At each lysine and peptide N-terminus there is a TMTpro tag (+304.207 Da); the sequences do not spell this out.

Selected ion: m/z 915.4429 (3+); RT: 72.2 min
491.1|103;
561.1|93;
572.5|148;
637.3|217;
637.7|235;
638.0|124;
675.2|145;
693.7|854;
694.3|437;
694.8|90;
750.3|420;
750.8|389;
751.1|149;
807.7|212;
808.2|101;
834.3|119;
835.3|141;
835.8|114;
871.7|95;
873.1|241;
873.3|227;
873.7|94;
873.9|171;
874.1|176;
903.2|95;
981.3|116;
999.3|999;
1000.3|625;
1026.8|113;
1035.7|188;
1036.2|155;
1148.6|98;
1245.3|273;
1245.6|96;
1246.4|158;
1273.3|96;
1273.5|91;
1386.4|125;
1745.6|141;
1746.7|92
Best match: DQQSAFYEILN[+0.9840]MPNLNEEQR
How sure: 60%
Also possible: DQQSAFYEILNMPN[+0.9840]LNEEQR (25%)
Too few site-determining ions to place the modification firmly.
Organism: Staphylococcus aureus
Neutral mass: 2743.307 Da
Peak assignments for the leading candidate: 561.1 [y4]; 675.2 [y5 +N]; 999.3 [y8 +PNL]; 1245.3 [y10 +N[+0.9840]M]; 834.3 [b5]; 981.3 [b6 +F]; 1273.3 [b8 +YE]; 637.3 [b8²⁺]; 1386.4 [b9 +I]; 693.7 [b9²⁺]; 750.3 [b10²⁺ +L]; 807.7 [b11²⁺ +N[+0.9840]]; 1745.6 [b12 +M]; 1035.7 [b15²⁺ +PNL]; 491.1 [b6²⁺ or y8-H2O²⁺]; 873.1 [b12²⁺ or y14-H2O²⁺]; 1000.3 [y8 13C]; 1746.7 [b12 13C]

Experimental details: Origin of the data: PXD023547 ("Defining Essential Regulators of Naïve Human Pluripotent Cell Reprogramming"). This sample is of Homo sapiens origin. The sample: material: pluripotent stem cell chromatin; extract: anti-PCGF3+5 chromatin immunoprecipitation (RIME). The protease here was trypsin. Instrument = Orbitrap Fusion Lumos; fragmentation = CID. Fragment m/z values are accurate only to about 0.5.